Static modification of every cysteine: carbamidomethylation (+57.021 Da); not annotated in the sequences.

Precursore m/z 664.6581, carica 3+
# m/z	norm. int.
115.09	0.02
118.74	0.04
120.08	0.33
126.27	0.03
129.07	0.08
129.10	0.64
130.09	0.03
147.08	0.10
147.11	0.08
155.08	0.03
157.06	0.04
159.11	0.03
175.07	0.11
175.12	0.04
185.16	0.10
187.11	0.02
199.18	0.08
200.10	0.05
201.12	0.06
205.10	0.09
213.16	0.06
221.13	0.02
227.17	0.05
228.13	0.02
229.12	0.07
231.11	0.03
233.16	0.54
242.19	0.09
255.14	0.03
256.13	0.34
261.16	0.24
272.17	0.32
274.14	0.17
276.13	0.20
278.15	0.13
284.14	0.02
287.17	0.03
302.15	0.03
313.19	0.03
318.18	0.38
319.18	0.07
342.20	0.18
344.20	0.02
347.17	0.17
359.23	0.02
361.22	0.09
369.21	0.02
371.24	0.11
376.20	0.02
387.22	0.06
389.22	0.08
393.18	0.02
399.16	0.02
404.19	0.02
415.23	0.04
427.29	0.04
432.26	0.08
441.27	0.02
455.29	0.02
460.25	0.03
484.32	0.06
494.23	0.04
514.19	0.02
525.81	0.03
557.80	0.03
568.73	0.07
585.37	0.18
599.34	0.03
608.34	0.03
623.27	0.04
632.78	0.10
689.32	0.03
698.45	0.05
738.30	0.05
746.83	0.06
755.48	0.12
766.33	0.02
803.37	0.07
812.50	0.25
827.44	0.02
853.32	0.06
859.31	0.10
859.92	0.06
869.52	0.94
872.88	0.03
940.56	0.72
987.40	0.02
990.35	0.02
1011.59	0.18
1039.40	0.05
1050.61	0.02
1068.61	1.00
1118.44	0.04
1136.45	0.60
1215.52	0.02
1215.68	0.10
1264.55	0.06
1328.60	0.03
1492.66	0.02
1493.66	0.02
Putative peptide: SSVLIDIKPWDDETDMK 70%; alternatively SSVLLDIKPWDDETDMK 30%
I/L variants: identical fragment masses.
Marked peaks for the leading candidate: y(1) at 147.11, y(2) at 278.15, y(3) at 393.18, y(4) at 494.23, y(5) at 623.27, y(6) at 738.30, y(7) at 853.32, y(8) at 1039.40, y(9) at 1136.45, y(9)++ at 568.73, y(10) at 1264.55, y(10)++ at 632.78, y(11)++ at 689.32, y(12) at 1492.66, y(12)++ at 746.83, y(13)++ at 803.37, y(14)++ at 859.92, b(2) at 175.07, b(3) at 274.14, b(4) at 387.22, y(1)-H2O at 129.10, y(1)-NH3 at 130.09, y(9)-H2O at 1118.44, b(2)-H2O at 157.06, b(3)-H2O at 256.13, b(4)-H2O at 369.21, a(2) at 147.08, a(4) at 359.23, internal LID at 342.20, internal PWD at 399.16, internal VLID at 441.27, internal LIDI at 455.29, internal PWDD at 514.19, y(12) 13C at 1493.66
Another precursor seems to contribute: IFGAAGGGLTLVPR [z=2] - y(1) at 175.12, b(2) at 261.16, y(2) at 272.17, b(3) at 318.18, y(3) at 371.24, b(4) at 389.22, b(5) at 460.25, y(4) at 484.32, y(5) at 585.37, y(6) at 698.45, y(7) at 755.48, y(8) at 812.50, y(9) at 869.52, y(10) at 940.56, y(11) at 1011.59, y(12) at 1068.61, y(13) at 1215.68

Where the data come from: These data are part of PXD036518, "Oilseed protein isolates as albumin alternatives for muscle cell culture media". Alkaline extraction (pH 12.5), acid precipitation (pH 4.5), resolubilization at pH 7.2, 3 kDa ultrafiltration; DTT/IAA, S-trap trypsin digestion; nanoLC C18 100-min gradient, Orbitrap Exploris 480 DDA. The sample: organism: Brassica napus; material: rapeseed protein isolate; extract: alkaline extraction, acid precipitation, soluble at pH 7.2, ultrafiltration 3 kDa. Proteins were cut into peptides with trypsin. Which instrument and fragmentation? Orbitrap Exploris 480 and HCD.